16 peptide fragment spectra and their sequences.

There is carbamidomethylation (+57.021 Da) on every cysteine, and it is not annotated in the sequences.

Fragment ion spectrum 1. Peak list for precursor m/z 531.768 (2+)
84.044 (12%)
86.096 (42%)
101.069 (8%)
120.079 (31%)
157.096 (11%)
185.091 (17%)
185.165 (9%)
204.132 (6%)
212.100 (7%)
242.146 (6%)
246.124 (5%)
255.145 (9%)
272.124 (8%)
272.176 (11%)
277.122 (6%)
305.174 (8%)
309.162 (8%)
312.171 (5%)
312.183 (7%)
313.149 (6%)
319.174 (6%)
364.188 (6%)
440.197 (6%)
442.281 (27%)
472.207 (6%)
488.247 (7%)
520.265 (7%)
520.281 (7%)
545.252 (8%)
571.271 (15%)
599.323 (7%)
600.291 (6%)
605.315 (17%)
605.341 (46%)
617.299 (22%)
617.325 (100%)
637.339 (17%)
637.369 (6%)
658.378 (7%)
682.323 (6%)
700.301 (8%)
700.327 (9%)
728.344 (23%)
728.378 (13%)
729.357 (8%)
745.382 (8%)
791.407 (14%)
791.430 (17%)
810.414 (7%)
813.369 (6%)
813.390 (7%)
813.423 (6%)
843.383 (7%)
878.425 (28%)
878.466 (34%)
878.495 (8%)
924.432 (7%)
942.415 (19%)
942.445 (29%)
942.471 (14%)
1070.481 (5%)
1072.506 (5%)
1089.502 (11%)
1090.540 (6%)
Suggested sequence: SPSWYGIPR
Conf.: 0.99
Modifications: none | Explained intensity: 28% | Protein: General transcription factor II-I (GTF2I, P78347) | Position in protein: 515-523 | Taxon: Homo sapiens
Fragment matches: 86.096 immonium L/I, 157.096 a2, 185.091 b2, 255.145 y2-NH3, 272.124 b3, 272.176 y2, 440.197 b4-H2O, 442.281 y4, 488.247 y8 2+, 605.341 y5, 791.430 y6, 878.466 y7

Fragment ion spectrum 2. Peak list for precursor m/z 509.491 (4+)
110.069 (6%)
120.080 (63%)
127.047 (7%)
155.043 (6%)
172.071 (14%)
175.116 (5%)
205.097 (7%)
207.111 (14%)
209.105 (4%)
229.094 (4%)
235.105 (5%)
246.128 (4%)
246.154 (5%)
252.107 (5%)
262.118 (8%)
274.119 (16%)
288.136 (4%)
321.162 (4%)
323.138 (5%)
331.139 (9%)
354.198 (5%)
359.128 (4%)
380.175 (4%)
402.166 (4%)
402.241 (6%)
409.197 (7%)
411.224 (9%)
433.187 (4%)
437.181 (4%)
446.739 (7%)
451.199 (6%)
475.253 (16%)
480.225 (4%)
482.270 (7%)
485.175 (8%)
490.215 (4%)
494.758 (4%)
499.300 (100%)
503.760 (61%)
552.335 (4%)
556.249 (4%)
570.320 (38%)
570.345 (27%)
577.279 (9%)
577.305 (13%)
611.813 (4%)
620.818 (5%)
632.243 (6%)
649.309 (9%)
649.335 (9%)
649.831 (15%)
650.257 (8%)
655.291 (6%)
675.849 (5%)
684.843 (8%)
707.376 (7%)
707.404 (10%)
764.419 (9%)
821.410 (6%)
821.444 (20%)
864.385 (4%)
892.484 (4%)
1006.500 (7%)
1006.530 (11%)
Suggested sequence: GNFGGSFAGSFGGAGGHAPGVAR
Conf.: 0.99
Modifications: none | Explained intensity: 67% | Protein: Heterogeneous nuclear ribonucleoprotein M (HNRNPM, P52272) | Position in protein: 628-650 | Taxon: Homo sapiens
Fragment matches: 110.069 immonium H, 120.080 immonium F, 155.043 b2-NH3, 172.071 b2, 175.116 y1, 205.097 internal-FG, 209.105 internal-HA, 246.154 y2, 262.118 internal-NF, 354.198 y7 2+, 359.128 b4-NH3, 402.241 y4, 411.224 y9 2+, 433.187 b5, 446.739 y10 2+, 475.253 y11 2+, 482.270 y5-NH3, 499.300 y5, 503.760 y12 2+, 570.345 y6, 577.305 y13 2+, 611.813 y14-H2O 2+, 620.818 y14 2+, 649.335 y15 2+, 650.257 b7-NH3, 675.849 y16-H2O 2+, 684.843 y16 2+, 707.404 y7, 764.419 y8, 821.410 y19-H2O 2+, 821.444 y9, 892.484 y10, 1006.530 y12

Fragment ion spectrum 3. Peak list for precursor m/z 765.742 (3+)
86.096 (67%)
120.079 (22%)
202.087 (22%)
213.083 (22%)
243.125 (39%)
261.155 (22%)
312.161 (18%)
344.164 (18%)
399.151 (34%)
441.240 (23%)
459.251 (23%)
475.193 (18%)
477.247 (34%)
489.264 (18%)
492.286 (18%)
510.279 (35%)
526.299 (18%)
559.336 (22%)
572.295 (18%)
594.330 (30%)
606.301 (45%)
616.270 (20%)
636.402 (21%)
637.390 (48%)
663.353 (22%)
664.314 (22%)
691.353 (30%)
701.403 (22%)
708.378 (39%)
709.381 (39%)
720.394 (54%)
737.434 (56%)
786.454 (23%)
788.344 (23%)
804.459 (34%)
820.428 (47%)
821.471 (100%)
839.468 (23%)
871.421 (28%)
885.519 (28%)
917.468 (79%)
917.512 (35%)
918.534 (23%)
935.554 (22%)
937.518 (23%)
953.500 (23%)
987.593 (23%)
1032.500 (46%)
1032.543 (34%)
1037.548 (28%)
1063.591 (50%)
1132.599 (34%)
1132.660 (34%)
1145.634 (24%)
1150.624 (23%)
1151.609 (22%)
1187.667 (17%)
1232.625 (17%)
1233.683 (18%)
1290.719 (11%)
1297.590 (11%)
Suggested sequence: LHTLENLLESIDPTLESWGK
Conf.: 0.90
Modifications: none | Explained intensity: 42% | Protein: Zinc finger FYVE domain-containing protein 26 (ZFYVE26, Q68DK2) | Position in protein: 2217-2236 | Taxon: Homo sapiens
Fragment matches: 86.096 immonium L/I, 441.240 internal-PTLE, 459.251 b8-NH3 2+, 477.247 y4, 594.330 b5, 606.301 y5, 691.353 b6-NH3, 708.378 b6, 820.428 y7, 821.471 b7, 917.468 y8, 917.512 b8-NH3, 953.500 b17 2+, 1032.500 y9, 1037.548 b18-H2O 2+, 1063.591 b9, 1132.599 b10-H2O, 1150.624 b10, 1232.625 y11

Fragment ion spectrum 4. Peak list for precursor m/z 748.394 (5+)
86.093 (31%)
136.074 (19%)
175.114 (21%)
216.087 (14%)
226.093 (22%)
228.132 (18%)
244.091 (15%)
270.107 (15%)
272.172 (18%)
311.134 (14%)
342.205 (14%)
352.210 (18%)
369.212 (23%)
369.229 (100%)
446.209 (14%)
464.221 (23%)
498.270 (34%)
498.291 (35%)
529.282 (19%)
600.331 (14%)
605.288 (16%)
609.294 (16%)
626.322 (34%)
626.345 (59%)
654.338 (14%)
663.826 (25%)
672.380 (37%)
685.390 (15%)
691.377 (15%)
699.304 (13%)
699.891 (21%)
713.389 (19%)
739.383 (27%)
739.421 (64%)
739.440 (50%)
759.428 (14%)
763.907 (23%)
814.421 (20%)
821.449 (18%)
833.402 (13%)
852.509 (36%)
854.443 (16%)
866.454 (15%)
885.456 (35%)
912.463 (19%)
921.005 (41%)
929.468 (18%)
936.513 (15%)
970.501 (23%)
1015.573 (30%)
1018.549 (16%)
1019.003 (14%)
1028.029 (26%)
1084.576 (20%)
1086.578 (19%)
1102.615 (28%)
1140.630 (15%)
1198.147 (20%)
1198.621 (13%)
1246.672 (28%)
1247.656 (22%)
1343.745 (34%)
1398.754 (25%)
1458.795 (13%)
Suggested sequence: KREDAITQQNTIQNEAVNLLDPGSSYLLQEPPR
Conf.: 0.90
Modifications: none | Explained intensity: 47% | Protein: PRKC apoptosis WT1 regulator protein (PAWR, Q96IZ0) | Position in protein: 188-220 | Taxon: Homo sapiens
Fragment matches: 136.074 immonium Y, 272.172 y2, 342.205 internal-LLD, 369.229 y3, 498.270 y4, 529.282 b4, 609.294 y5-NH3, 626.322 y5, 663.826 y12-NH3 2+, 691.377 b12-NH3 2+, 699.891 b12 2+, 713.389 b6, 739.421 y6, 763.907 b13 2+, 852.509 y7, 885.456 b15 2+, 912.463 b16-NH3 2+, 970.501 b17 2+, 1015.573 y8, 1019.003 b18-NH3 2+, 1084.576 y9-H2O, 1102.615 y9, 1140.630 b20 2+, 1198.147 b21 2+, 1246.672 y11, 1398.754 b12

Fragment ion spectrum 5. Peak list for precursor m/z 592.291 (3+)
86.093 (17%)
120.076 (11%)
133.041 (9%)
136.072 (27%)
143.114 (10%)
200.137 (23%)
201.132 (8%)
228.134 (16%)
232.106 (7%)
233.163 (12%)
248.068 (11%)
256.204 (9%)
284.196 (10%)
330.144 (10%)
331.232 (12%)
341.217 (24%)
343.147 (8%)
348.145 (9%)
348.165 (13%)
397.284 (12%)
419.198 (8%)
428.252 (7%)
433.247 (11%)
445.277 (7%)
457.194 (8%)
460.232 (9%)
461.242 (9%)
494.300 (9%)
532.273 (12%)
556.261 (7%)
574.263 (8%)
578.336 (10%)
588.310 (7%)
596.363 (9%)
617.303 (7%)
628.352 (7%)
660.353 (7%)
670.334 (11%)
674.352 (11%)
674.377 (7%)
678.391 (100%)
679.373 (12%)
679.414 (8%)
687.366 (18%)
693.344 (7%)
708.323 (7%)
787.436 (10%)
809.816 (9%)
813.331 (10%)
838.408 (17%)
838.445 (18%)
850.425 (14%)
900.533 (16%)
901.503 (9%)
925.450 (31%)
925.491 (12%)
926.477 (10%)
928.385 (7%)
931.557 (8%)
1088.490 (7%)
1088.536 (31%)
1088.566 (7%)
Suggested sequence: NLLSCVYSCPSYIAK
Conf.: 0.99
Modifications: only the fixed ones | Explained intensity: 35% | Protein: HEAT repeat-containing protein 1 (HEATR1, Q9H583) | Position in protein: 1002-1016 | Taxon: Homo sapiens
Fragment matches: 200.137 a2, 228.134 b2, 331.232 y3, 341.217 b3, 428.252 b4, 461.242 internal-PSYI, 494.300 y4, 670.334 b6-NH3, 678.391 y6, 838.408 y7, 850.425 b7, 925.450 y8, 1088.490 y9

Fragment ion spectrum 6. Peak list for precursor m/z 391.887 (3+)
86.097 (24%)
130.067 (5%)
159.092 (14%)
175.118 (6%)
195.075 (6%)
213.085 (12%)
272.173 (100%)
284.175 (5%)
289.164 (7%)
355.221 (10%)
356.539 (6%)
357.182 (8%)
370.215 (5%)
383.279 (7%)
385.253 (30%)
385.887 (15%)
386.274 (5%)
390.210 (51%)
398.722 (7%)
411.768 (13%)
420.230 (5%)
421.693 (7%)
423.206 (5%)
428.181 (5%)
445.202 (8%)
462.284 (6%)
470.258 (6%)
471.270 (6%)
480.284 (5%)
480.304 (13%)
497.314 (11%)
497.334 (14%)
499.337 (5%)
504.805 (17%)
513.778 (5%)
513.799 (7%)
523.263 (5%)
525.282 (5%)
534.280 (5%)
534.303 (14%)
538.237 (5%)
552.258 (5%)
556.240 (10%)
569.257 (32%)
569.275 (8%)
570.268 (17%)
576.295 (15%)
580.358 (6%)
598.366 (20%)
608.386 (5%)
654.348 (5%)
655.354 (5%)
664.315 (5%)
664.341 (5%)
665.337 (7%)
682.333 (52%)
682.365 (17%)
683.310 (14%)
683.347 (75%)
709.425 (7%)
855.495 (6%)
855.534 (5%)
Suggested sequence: RLLNTWTNR
Conf.: 0.99
Modifications: none | Explained intensity: 22% | Protein: DNA-dependent protein kinase catalytic subunit (PRKDC, P78527) | Position in protein: 3159-3167 | Taxon: Homo sapiens
Fragment matches: 86.097 immonium L/I, 159.092 immonium W, 175.118 y1, 289.164 y2, 383.279 b3, 385.887 precursor-H2O 3+, 390.210 y3, 480.284 b4-NH3, 497.314 b4, 576.295 y4, 580.358 b5-H2O, 598.366 b5

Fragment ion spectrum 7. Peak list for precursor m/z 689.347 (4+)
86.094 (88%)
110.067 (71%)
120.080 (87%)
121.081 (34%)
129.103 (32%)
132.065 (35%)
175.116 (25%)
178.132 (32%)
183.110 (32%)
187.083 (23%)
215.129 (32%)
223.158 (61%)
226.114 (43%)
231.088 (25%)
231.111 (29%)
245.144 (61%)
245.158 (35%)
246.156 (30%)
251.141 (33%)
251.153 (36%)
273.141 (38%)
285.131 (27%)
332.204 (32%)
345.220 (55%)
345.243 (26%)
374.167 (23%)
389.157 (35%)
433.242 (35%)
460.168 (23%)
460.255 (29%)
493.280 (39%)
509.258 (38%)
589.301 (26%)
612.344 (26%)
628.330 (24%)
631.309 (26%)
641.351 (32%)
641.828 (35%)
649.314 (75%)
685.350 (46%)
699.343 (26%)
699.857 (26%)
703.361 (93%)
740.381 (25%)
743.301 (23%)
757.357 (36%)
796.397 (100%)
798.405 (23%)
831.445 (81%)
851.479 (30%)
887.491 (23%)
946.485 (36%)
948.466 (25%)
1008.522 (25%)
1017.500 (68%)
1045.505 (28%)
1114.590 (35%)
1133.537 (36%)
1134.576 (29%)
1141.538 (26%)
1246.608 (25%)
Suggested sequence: HLEIFHTEFQNLLDADKNEDLGR
Conf.: 0.90
Modifications: none | Explained intensity: 28% | Protein: Cullin-1 (CUL1, Q13616) | Position in protein: 299-321 | Taxon: Homo sapiens
Fragment matches: 86.094 immonium L/I, 120.080 immonium F, 175.116 y1, 223.158 a2, 251.153 b2, 345.220 y3, 460.255 y4, 493.280 b4, 509.258 y9 2+, 589.301 y5, 641.828 b10 2+, 831.445 y7, 1017.500 y9

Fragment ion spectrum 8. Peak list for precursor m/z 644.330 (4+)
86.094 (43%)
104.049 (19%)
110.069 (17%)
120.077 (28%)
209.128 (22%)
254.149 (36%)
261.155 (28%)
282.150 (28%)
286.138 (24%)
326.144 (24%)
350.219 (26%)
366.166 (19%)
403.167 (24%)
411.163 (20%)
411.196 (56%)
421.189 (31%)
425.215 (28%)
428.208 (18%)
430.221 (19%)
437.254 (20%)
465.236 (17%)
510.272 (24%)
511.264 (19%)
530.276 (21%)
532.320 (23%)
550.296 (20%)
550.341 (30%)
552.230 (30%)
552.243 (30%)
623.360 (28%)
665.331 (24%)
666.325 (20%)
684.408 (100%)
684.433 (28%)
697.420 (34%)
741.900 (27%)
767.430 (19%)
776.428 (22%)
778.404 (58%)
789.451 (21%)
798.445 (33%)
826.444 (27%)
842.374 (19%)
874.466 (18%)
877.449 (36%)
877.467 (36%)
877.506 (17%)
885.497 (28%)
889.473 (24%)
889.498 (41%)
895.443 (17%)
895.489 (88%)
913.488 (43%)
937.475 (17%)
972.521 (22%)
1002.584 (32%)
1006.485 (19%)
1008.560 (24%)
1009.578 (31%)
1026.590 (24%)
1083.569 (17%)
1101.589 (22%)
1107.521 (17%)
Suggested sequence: LVHSLFESIMSTQESSNPNNVLK
Conf.: 0.90
Modifications: none | Explained intensity: 34% | Protein: Phosphoribosylformylglycinamidine synthase (PFAS, O15067) | Position in protein: 246-268 | Taxon: Homo sapiens
Fragment matches: 86.094 immonium L/I, 110.069 immonium H, 350.219 b3, 425.215 internal-PNNV, 437.254 b4, 532.320 b5-H2O, 550.341 b5, 684.408 y6, 697.420 b6, 798.445 y7, 826.444 b7, 885.497 y8, 895.489 b8-H2O, 913.488 b8, 972.521 y9, 1008.560 b9-H2O, 1083.569 y10-H2O

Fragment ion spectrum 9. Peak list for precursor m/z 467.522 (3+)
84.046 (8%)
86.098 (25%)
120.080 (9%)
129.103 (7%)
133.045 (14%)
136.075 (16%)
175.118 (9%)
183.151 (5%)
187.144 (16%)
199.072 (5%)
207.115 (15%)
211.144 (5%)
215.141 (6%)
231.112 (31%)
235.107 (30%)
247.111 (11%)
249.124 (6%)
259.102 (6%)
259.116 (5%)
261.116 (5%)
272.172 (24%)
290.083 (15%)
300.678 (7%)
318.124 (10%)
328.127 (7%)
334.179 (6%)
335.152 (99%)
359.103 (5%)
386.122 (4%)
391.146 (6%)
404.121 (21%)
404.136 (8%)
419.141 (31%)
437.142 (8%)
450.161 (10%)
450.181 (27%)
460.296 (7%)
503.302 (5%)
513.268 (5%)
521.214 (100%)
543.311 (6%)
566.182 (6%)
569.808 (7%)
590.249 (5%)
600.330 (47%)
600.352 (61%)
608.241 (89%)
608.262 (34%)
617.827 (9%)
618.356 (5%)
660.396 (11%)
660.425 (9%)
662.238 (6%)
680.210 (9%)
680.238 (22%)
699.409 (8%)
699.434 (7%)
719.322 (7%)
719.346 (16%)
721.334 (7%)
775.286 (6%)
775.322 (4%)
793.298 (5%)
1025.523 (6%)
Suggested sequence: EFCENLSADCR
Conf.: 0.99
Modifications: only the fixed ones | Explained intensity: 48% | Protein: Serine/threonine-protein phosphatase 2A 65 kDa regulatory subunit A alpha isoform (PPP2R1A, P30153) | Position in protein: 308-318 | Taxon: Homo sapiens
Fragment matches: 84.046 immonium E-H2O, 86.098 immonium L/I, 120.080 immonium F, 175.118 y1, 249.124 a2, 290.083 internal-CE, 318.124 y2-NH3, 335.152 y2, 404.121 internal-CEN, 419.141 b3-H2O, 437.142 b3, 450.181 y3, 521.214 y4, 566.182 b4, 608.241 y5, 680.238 b5, 721.334 y6, 775.322 b6-H2O

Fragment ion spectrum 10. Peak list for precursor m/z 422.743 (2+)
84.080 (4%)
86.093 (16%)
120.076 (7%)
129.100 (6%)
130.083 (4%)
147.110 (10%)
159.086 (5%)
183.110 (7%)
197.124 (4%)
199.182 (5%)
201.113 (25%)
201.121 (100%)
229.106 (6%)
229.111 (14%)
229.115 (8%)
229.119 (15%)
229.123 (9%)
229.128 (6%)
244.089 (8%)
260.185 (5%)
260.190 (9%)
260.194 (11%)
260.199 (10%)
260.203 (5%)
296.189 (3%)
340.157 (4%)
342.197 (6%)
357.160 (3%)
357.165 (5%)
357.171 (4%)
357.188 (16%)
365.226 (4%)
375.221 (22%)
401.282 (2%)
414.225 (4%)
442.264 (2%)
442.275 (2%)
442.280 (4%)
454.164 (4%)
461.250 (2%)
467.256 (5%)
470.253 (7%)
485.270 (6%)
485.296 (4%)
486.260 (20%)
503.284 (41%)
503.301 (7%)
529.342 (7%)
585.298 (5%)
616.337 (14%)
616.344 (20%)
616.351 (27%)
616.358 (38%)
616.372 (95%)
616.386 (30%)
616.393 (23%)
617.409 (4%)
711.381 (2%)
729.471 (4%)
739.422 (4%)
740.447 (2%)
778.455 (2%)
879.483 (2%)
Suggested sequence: DLLQDLK
Conf.: 0.95
Alternative assignments: DILQDLK (prob. 0.05)
The I/L forms fit the peaks equally well.
Modifications: none | Explained intensity: 47%
Fragment matches under the best match: 84.080 immonium K-NH3, 86.093 immonium L/I, 201.121 a2, 229.119 b2, 260.199 y2, 342.197 b3, 365.226 y6 2+, 375.221 y3, 414.225 precursor-NH3 2+, 442.264 a4, 470.253 b4, 485.270 y4-H2O, 486.260 y4-NH3, 503.284 y4, 585.298 b5, 616.372 y5

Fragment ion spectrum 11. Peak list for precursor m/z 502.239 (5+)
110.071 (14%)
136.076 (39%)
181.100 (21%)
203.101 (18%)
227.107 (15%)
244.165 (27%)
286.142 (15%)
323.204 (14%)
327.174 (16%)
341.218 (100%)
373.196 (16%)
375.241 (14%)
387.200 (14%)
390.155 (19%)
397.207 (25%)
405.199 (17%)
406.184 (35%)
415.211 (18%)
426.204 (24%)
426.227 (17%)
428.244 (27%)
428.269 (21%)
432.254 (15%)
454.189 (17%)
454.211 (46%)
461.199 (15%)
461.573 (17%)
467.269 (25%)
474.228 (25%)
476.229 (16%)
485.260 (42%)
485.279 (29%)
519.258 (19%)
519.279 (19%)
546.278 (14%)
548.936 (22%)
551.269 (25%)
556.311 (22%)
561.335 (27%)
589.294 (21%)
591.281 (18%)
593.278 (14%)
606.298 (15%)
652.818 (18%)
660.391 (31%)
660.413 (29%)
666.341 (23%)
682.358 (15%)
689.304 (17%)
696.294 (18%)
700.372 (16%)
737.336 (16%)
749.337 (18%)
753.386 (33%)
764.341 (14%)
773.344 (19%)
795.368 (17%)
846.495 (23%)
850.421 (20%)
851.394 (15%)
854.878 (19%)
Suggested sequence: VGEVCHITCKPEYAYGSAGSPPK
Conf.: 0.90
Modifications: only the fixed ones | Explained intensity: 26% | Protein: Peptidyl-prolyl cis-trans isomerase FKBP4 (FKBP4, Q02790) | Position in protein: 99-121 | Taxon: Homo sapiens
Fragment matches: 110.071 immonium H, 136.076 immonium Y, 244.165 y2, 286.142 b3, 341.218 y3, 428.244 y4, 467.269 y5-H2O, 485.279 y5, 556.311 y6, 682.358 y8-H2O, 700.372 y8, 795.368 b7

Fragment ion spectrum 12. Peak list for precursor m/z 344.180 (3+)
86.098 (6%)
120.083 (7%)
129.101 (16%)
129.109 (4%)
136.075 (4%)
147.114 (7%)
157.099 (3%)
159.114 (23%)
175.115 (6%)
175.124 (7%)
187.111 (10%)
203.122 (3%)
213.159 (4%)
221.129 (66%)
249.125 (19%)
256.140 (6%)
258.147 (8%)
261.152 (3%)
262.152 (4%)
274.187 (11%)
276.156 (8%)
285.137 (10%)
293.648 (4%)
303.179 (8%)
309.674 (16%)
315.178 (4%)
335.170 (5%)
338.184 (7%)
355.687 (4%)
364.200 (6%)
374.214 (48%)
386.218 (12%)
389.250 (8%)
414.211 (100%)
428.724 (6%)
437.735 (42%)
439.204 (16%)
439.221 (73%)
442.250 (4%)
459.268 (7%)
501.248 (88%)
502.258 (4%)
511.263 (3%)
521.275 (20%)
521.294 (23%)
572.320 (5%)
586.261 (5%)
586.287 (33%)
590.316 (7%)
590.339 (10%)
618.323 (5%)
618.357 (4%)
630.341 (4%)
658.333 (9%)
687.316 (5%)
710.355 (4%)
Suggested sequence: M(ox)LLAFYEK
Conf.: 0.99
Modifications: oxidation on M1 | Explained intensity: 26% | Protein: Fucose-1-phosphate guanylyltransferase (FPGT, O14772) | Position in protein: 296-303 | Taxon: Homo sapiens
Fragment matches: 86.098 immonium L/I, 120.083 immonium F, 136.075 immonium Y, 147.114 y1, 258.147 y2-H2O, 276.156 y2, 285.137 y4-NH3 2+, 293.648 y4 2+, 338.184 precursor-H2O 3+, 374.214 b3, 439.221 y3, 442.250 y7 2+, 586.287 y4

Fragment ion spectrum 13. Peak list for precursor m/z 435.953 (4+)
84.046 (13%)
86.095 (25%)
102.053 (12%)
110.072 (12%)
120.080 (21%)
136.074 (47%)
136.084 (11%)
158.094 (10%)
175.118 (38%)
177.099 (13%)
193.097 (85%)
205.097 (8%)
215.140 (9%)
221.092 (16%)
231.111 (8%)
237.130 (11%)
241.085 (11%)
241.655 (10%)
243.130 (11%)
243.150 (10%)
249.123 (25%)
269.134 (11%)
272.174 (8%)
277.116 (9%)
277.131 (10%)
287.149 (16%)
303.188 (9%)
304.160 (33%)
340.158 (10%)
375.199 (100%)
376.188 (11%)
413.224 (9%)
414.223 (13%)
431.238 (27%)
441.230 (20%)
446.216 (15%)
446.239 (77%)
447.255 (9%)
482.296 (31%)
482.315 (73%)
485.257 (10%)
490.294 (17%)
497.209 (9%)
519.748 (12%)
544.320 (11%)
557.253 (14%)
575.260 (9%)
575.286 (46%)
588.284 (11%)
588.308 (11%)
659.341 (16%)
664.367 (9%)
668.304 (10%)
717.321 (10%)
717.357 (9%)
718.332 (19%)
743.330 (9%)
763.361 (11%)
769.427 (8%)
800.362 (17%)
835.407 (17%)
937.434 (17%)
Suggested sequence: GYGFVHFETQEAAER
Conf.: 0.99
Modifications: none | Explained intensity: 46% | Protein: Polyadenylate-binding protein 1 (PABPC1, P11940) | Position in protein: 139-153 | Taxon: Homo sapiens
Fragment matches: 110.072 immonium H, 120.080 immonium F, 136.074 immonium Y, 158.094 y1-NH3, 175.118 y1, 193.097 a2, 205.097 internal-GF, 221.092 b2, 304.160 y2, 375.199 y3, 441.230 internal-GFVH, 446.239 y4, 519.748 b9 2+, 575.260 b10-NH3 2+, 575.286 y5, 937.434 b8

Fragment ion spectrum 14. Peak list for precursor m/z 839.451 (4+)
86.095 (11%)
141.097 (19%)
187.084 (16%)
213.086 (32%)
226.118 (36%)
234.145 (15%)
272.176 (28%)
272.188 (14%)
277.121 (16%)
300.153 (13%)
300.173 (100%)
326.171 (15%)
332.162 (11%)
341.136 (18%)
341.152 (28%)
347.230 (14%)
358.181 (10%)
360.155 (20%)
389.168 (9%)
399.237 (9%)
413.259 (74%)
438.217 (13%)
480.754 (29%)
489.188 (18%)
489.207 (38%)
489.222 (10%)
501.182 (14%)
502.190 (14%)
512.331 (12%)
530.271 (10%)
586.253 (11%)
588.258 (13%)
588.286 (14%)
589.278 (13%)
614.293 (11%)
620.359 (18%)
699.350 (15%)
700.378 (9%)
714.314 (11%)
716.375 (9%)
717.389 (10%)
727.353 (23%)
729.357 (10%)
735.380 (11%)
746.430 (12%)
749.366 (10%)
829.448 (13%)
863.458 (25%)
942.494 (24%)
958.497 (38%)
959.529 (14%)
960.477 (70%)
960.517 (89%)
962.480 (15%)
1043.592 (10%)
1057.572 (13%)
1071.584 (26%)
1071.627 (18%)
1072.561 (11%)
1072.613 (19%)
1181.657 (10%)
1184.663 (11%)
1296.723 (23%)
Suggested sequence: IWLVPIDFDKLEIPQPDFEVPGADCLLSK
Conf.: 0.90
Modifications: only the fixed ones | Explained intensity: 40% | Protein: BEN domain-containing protein 3 (BEND3, Q5T5X7) | Position in protein: 529-557 | Taxon: Homo sapiens
Fragment matches: 86.095 immonium L/I, 226.118 internal-PGA, 234.145 y2, 272.176 a2, 300.173 b2, 326.171 internal-PID, 347.230 y3, 360.155 internal-PDF, 413.259 b3, 480.754 y9 2+, 501.182 internal-PGADC, 512.331 b4, 530.271 y10 2+, 620.359 y5, 714.314 internal-PQPDFE, 735.380 y6, 942.494 y9-H2O, 960.477 y9

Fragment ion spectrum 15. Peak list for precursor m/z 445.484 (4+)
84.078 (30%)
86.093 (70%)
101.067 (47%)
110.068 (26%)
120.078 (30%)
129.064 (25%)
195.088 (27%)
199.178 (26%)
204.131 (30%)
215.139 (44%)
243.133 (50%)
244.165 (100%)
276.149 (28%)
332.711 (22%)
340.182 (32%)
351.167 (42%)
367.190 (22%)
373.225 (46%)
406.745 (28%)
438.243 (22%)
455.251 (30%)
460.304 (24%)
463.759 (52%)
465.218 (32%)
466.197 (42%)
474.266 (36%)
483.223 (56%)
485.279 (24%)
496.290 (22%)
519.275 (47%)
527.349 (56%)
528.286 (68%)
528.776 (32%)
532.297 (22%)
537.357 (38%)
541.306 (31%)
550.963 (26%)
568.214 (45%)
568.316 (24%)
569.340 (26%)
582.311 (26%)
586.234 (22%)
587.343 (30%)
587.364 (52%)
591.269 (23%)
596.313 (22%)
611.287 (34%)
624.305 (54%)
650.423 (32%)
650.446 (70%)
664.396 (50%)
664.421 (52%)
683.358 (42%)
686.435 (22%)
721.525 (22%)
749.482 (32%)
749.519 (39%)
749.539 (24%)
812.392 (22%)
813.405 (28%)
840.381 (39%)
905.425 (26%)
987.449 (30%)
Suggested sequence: GAPPSSNIEDFHGLLPK
Conf.: 0.90
Modifications: none | Explained intensity: 26% | Protein: Matrin-3 (MATR3, P43243) | Position in protein: 271-287 | Taxon: Homo sapiens
Fragment matches: 120.078 immonium F, 129.064 b2, 244.165 y2, 332.711 y6 2+, 455.251 y8-NH3 2+, 463.759 y8 2+, 483.223 internal-PPSSN, 519.275 y9-H2O 2+, 527.349 y5, 528.286 y9 2+, 550.963 y15 3+, 611.287 b7, 664.421 y6

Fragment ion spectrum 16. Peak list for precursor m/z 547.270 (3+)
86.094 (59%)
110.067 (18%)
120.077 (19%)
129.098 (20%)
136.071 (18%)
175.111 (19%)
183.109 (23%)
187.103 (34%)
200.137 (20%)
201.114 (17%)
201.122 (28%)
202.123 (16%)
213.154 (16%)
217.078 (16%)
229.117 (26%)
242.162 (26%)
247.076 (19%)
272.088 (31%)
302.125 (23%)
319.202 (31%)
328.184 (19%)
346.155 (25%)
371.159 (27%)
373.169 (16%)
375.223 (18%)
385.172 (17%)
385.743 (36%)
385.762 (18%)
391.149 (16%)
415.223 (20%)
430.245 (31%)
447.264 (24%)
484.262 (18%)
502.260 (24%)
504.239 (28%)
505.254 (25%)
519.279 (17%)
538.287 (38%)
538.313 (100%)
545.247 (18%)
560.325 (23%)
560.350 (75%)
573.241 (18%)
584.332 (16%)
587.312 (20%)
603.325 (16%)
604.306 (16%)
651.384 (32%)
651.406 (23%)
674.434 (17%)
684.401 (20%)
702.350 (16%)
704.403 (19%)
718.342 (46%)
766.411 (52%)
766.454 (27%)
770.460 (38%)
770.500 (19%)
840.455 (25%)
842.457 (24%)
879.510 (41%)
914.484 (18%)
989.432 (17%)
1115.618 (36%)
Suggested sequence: MDVAQSELDIYLSR
Conf.: 0.90
Modifications: none | Explained intensity: 15% | Protein: Structural maintenance of chromosomes protein 4 (SMC4, Q9NTJ3) | Position in protein: 499-512 | Taxon: Homo sapiens
Fragment matches: 86.094 immonium L/I, 247.076 b2, 545.247 b5, 603.325 y10-H2O 2+, 651.384 y5, 766.411 y6, 879.510 y7, 989.432 b9

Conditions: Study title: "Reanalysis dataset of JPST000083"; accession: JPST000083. Organism: Homo sapiens. Digested with trypsin. Run on TripleTOF 5600.